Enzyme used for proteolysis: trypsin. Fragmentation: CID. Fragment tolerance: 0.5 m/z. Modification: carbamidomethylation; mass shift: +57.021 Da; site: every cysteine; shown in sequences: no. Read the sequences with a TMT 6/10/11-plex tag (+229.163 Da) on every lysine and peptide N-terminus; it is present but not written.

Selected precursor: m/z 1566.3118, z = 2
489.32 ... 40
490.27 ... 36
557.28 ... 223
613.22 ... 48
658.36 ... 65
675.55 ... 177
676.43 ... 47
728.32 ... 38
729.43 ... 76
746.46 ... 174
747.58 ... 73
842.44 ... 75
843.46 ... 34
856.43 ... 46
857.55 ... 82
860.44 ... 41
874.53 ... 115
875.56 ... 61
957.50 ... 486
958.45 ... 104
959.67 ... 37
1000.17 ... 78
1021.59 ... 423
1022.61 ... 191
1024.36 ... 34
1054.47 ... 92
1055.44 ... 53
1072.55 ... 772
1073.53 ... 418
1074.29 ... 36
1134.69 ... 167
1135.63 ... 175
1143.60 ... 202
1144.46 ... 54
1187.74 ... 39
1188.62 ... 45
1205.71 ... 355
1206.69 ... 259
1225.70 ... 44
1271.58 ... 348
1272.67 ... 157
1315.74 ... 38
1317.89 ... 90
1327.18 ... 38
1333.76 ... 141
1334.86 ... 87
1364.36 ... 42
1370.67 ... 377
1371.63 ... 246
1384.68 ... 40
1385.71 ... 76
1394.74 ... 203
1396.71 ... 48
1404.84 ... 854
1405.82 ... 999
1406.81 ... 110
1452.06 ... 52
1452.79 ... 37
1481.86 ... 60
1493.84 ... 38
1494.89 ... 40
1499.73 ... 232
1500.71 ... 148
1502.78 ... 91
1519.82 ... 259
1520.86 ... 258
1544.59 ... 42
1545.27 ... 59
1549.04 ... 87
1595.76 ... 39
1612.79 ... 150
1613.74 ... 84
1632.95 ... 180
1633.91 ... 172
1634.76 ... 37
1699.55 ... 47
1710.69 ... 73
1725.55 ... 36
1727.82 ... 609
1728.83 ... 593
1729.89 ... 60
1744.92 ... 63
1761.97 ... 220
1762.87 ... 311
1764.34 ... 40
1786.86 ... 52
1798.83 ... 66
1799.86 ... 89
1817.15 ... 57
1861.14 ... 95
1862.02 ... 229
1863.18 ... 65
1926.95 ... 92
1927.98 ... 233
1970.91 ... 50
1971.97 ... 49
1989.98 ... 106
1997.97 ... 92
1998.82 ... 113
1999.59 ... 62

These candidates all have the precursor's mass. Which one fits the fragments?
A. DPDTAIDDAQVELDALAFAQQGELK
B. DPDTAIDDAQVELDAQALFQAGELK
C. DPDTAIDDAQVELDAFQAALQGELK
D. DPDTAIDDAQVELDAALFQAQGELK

B, peptide DPDTAIDDAQVELDAQALFQAGELK. Match counts for b and y ions: 21 for A, 28 for B, 21 for C and 22 for D.

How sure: confident
Peak identities: [(489.32, "y_2"), (557.28, "b_3"), (675.55, "y_4"), (676.43, "y_4 iso1"), (746.46, "y_5"), (747.58, "y_5 iso1"), (842.44, "b_6"), (843.46, "b_6 iso1"), (856.43, "y_6-H2O"), (857.55, "y_6-NH3"), (874.53, "y_6"), (875.56, "y_6 iso1"), (957.50, "b_7"), (958.45, "b_7 iso1"), (1021.59, "y_7"), (1022.61, "y_7 iso1"), (1054.47, "b_8-H2O"), (1072.55, "b_8"), (1073.53, "b_8 iso1"), (1134.69, "y_8"), (1143.60, "b_9"), (1144.46, "b_9 iso1"), (1187.74, "y_9-H2O"), (1188.62, "y_9-NH3"), (1205.71, "y_9"), (1206.69, "y_9 iso1"), (1271.58, "b_10"), (1272.67, "b_10 iso1"), (1315.74, "y_10-H2O"), (1333.76, "y_10"), (1334.86, "y_10 iso1"), (1370.67, "b_11"), (1371.63, "b_11 iso1"), (1404.84, "y_11"), (1499.73, "b_12"), (1500.71, "b_12 iso1"), (1502.78, "y_12-NH3"), (1519.82, "y_12"), (1520.86, "y_12 iso1"), (1595.76, "b_13-NH3"), (1612.79, "b_13"), (1613.74, "b_13 iso1"), (1632.95, "y_13"), (1633.91, "y_13 iso1"), (1727.82, "b_14"), (1728.83, "b_14 iso1"), (1744.92, "y_14-NH3"), (1761.97, "y_14"), (1798.83, "b_15"), (1799.86, "b_15 iso1"), (1861.14, "y_15"), (1926.95, "b_16"), (1997.97, "b_17"), (1998.82, "b_17 iso1")]